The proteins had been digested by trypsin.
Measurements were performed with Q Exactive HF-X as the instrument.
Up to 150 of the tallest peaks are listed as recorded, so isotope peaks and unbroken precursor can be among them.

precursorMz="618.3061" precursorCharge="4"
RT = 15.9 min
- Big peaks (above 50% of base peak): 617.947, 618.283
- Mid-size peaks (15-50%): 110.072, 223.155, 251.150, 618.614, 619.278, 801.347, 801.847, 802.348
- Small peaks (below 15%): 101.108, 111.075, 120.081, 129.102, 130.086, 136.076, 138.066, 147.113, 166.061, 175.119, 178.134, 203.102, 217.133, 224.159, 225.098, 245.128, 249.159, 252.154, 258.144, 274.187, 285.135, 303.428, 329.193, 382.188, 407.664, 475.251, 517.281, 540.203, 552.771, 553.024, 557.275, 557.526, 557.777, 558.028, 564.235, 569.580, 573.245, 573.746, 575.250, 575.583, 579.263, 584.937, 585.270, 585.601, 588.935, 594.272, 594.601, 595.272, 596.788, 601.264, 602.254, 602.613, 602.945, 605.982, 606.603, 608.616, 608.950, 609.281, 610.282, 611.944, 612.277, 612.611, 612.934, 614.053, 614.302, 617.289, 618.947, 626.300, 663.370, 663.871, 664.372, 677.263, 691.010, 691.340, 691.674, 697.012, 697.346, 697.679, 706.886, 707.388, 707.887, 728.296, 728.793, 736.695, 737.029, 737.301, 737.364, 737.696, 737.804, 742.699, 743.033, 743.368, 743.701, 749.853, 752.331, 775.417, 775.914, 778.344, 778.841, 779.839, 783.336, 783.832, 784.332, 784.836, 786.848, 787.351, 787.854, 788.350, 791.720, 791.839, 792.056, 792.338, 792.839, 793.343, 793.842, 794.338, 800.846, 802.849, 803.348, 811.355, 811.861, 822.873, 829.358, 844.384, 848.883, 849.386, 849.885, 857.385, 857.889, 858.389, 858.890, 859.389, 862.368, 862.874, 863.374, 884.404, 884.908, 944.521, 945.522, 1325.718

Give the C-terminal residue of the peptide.
The residue is lysine (K).

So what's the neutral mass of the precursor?
Taking the proton mass 1.00728 off the m/z and then multiplying by 4 gives 2469.195 Da.

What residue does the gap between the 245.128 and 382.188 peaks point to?
It works out to 137.060, which fits histidine (H) (residue mass 137.059).

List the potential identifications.
PFHSGEHEHSPAGRPPFKPSGSK 99%

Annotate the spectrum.
101.108 imm K | 110.072 imm H | 111.075 imm H M+1 | 120.081 imm F | 129.102 y1-H2O | 130.086 y1-NH3 | 147.113 y1 | 217.133 a2 | 245.128 b2 | 382.188 b3 | 475.251 y5 | 517.281 y15+++ | 557.275 y21++++ | 557.526 y21++++ M+1 | 557.777 y21++++ M+2 | 558.028 y21++++ M+3 | 564.235 b10-H2O++ | 573.245 b10++ | 573.746 b10++ M+1 | 605.982 y17+++ | 614.053 parent-NH3++++ | 614.302 parent-NH3++++ M+1 | 663.370 y13++ | 663.871 y13++ M+1 | 664.372 y13++ M+2 | 697.012 y20+++ | 697.346 y20+++ M+1 | 697.679 y20+++ M+2 | 706.886 y14++ | 707.388 y14++ M+1 | 707.887 y14++ M+2 | 742.699 y21+++ | 743.033 y21+++ M+1 | 743.368 y21+++ M+2 | 743.701 y21+++ M+3 | 775.417 y15++ | 775.914 y15++ M+1 | 791.720 y22+++ | 792.056 y22+++ M+1 | 792.338 b7 | 793.343 b7 M+1 | 944.521 y9 | 945.522 y9 M+1